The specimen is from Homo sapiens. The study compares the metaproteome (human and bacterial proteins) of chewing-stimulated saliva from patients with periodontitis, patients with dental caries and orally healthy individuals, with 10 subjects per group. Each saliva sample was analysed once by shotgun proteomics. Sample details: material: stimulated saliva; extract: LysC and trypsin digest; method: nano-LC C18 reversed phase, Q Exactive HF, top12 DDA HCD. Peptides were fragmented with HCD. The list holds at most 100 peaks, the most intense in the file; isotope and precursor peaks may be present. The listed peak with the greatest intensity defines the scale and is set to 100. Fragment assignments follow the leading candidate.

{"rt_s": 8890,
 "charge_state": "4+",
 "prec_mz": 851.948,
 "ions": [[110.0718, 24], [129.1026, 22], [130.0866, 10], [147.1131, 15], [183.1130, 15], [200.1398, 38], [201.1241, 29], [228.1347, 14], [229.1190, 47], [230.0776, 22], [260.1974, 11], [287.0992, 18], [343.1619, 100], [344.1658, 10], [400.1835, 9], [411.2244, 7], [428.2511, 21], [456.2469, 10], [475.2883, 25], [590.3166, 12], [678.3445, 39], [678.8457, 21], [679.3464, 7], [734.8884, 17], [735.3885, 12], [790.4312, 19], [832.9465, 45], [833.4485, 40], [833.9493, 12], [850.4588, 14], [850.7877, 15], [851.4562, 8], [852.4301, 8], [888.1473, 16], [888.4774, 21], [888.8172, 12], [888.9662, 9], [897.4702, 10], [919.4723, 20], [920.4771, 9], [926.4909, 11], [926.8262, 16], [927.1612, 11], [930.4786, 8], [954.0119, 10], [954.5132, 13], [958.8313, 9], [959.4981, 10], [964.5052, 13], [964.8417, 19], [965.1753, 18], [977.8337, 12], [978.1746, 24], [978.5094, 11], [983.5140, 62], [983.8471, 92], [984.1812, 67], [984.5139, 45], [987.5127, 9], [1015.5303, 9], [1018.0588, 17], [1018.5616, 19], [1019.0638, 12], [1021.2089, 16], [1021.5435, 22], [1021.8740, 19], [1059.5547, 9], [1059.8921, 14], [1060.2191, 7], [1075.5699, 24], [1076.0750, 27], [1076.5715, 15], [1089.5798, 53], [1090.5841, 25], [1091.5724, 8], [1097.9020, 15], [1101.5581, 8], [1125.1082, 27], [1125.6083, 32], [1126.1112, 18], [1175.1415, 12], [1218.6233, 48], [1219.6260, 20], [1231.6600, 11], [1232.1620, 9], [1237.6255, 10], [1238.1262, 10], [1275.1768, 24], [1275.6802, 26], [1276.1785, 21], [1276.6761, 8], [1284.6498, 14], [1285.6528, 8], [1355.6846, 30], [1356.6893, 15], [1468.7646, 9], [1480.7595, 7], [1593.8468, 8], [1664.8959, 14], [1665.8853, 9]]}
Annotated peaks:
110.0718,imm. H
129.1026,y(1)-H2O
130.0866,y(1)-NH3
147.1131,y(1)
200.1398,internal-NL-CO
201.1241,a(2)
228.1347,internal-NL
229.1190,b(2)
230.0776,internal-DN
260.1974,y(2)
287.0992,internal-GND
343.1619,b(3)
344.1658,b(3) iso1
400.1835,internal-DNLG
428.2511,a(4)
456.2469,b(4)
475.2883,y(4)
590.3166,y(5)
678.3445,y(12)(2+)
678.8457,y(12)(2+) iso1
679.3464,y(12)(2+) iso2
734.8884,y(13)(2+)
735.3885,y(13)(2+) iso1
790.4312,y(7)
832.9465,y(15)(2+)
833.4485,y(15)(2+) iso1
833.9493,y(15)(2+) iso2
888.1473,y(24)(3+)
888.4774,y(24)(3+) iso1
888.8172,y(24)(3+) iso2
897.4702,y(16)(2+)
919.4723,y(8)
920.4771,y(8) iso1
926.4909,y(25)(3+)
926.8262,y(25)(3+) iso1
927.1612,y(25)(3+) iso2
954.0119,y(17)(2+)
954.5132,y(17)(2+) iso1
959.4981,b(18)-H2O(2+)
964.5052,y(26)(3+)
964.8417,y(26)(3+) iso1
965.1753,y(26)(3+) iso2
983.5140,y(27)(3+)
983.8471,y(27)(3+) iso1
984.1812,y(27)(3+) iso2
984.5139,y(27)(3+) iso3
1015.5303,y(9)-NH3
1018.0588,y(18)(2+)
1018.5616,y(18)(2+) iso1
1019.0638,y(18)(2+) iso2
1021.2089,y(28)(3+)
1021.5435,y(28)(3+) iso1
1021.8740,y(28)(3+) iso2
1075.5699,y(19)(2+)
1076.0750,y(19)(2+) iso1
1076.5715,y(19)(2+) iso2
1089.5798,y(10)
1090.5841,y(10) iso1
1125.1082,y(20)(2+)
1125.6083,y(20)(2+) iso1
1126.1112,y(20)(2+) iso2
1218.6233,y(11)
1219.6260,y(11) iso1
1231.6600,y(22)(2+)
1232.1620,y(22)(2+) iso1
1275.1768,y(23)(2+)
1275.6802,y(23)(2+) iso1
1276.1785,y(23)(2+) iso2
1276.6761,y(23)(2+) iso3
1355.6846,y(12)
1356.6893,y(12) iso1
1468.7646,y(13)
1664.8959,y(15)
1665.8853,y(15) iso1
ID: LDNLGNDLSNVVDKLEPVLHEGLETVDNTLK picked at isotope +1 (prob. 90%)
Intensity explained: 86%
Neutral mass: 3403.763 Da (M+1 peak)